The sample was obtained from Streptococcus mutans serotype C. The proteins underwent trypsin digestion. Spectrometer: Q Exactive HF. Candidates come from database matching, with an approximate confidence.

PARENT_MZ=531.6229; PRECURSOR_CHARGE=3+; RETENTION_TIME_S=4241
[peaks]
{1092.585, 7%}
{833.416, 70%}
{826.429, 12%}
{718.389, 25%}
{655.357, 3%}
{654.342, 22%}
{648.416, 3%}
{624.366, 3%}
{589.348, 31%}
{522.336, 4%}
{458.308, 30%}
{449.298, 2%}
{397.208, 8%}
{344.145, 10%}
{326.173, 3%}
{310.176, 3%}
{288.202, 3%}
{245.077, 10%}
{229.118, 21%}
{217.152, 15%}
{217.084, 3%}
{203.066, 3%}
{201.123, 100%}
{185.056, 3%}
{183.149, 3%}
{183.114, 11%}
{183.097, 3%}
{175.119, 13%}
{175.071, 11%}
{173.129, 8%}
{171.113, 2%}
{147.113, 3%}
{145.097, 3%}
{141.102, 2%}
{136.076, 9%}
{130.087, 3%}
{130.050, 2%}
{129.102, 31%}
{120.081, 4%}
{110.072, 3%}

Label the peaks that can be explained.
147.113 [y1], 310.176 [y2], 397.208 [y3], 654.342 [y6], 1092.585 [y10], 203.066 [b2], 826.429 [b8], 129.102 [y1-H2O], 130.087 [y1-NH3], 185.056 [b2-H2O], 175.071 [a2], 136.076 [Imm-Y]

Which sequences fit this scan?
DSGLKPIDIGSISYK
Reliability: 0.99
Likely also present: DLDEMGIIR, charge 2, m/z 531.27; its peaks: 175.119 [y1], 229.118 [b2], 288.202 [y2], 344.145 [b3], 458.308 [y4], 589.348 [y5], 718.389 [y6], 833.416 [y7]